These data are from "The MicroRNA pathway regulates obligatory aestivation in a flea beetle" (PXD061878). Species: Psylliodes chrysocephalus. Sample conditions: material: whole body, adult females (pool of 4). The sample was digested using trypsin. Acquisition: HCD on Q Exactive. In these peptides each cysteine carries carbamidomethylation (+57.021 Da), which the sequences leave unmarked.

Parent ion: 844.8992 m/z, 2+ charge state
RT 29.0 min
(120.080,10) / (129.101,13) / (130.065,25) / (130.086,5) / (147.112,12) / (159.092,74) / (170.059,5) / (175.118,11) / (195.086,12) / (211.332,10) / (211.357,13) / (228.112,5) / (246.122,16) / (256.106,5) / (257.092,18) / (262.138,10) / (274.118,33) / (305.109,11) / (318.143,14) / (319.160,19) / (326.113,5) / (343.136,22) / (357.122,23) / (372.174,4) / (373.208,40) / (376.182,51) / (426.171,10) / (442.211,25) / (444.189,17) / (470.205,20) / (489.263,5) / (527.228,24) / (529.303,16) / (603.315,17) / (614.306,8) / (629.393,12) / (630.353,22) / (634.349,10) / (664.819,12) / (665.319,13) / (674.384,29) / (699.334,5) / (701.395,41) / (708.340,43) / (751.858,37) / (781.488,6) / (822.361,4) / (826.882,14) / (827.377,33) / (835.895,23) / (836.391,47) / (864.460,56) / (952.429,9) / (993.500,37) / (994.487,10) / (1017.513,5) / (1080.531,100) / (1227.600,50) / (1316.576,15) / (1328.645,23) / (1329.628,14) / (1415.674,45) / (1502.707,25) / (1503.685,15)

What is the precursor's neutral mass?
The neutral mass is 1687.784 Da, from (m/z − 1.00728) × 2.

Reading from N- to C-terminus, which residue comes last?
It is lysine (K).

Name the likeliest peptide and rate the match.
WSSTFSEYATRPEK (0.99)

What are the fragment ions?
120.08 = imm(F) | 129.10 = y1-H2O | 130.09 = y1-NH3 | 147.11 = y1 | 159.09 = imm(W) | 246.12 = a2 | 256.11 = b2-H2O | 274.12 = b2 | 343.14 = b3-H2O | 373.21 = y3 | 444.19 = b4-H2O | 529.30 = y4 | 614.31 = y10++ | 630.35 = y5 | 664.82 = y11++ | 665.32 = y11++ isotope | 699.33 = y12-H2O++ | 701.40 = y6 | 708.34 = y12++ | 751.86 = y13++ | 835.90 = p-H2O++ | 836.39 = p-NH3++ | 864.46 = y7 | 993.50 = y8 | 1080.53 = y9 | 1227.60 = y10 | 1316.58 = b11 | 1328.65 = y11 | 1415.67 = y12 | 1502.71 = y13

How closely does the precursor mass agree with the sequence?
Expected m/z 844.8994; deviation -0.2 ppm.